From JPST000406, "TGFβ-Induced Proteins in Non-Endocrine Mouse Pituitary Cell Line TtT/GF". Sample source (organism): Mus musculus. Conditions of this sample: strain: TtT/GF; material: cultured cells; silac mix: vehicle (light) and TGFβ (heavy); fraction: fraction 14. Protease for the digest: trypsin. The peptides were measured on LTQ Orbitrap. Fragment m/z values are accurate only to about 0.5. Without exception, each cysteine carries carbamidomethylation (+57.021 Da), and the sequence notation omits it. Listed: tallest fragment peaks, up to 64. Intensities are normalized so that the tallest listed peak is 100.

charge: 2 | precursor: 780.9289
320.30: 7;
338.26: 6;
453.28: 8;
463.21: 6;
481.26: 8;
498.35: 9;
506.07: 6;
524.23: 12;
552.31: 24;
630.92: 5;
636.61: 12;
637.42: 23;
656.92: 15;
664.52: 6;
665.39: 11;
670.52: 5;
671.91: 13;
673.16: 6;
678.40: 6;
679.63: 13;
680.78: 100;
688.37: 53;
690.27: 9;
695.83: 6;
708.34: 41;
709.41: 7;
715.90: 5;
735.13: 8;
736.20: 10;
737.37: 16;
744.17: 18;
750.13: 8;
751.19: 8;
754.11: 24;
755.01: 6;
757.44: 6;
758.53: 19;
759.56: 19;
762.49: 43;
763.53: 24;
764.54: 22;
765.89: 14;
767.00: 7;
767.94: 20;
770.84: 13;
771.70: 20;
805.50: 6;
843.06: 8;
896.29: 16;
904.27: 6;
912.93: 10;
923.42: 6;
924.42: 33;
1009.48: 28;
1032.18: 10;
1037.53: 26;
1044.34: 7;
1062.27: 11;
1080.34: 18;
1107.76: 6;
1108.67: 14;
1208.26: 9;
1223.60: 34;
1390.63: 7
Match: SLHDALCVLAQTVK(+6), almost certain, 99%
Modified residues: a heavy SILAC label on K14
Chemical formula: C61[13C]6H115N19O21S
Calculated monoisotopic mass: 1559.8437 Da
Error: -0.3 ppm
Share of listed intensity explained: 43%
Bonds covered: 9 of 13
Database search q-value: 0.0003
Protein's organism: Mus musculus
Order taken from the database: C7-V8, Q11-K14
Fragment assignments: {"481.26": "y4", "552.31": "y5", "665.39": "y6", "924.42": "y8", "1037.53": "y9", "1108.67": "y10", "1223.60": "y11", "680.78": "y12++", "737.37": "y13++", "338.26": "b3", "453.28": "b4", "524.23": "b5", "637.42": "b6", "896.29": "b8", "1009.48": "b9", "1080.34": "b10", "463.21": "y4-H2O", "320.30": "b3-H2O", "506.07": "b5-H2O", "1390.63": "b13-H2O", "771.70": "precursor-H2O++"}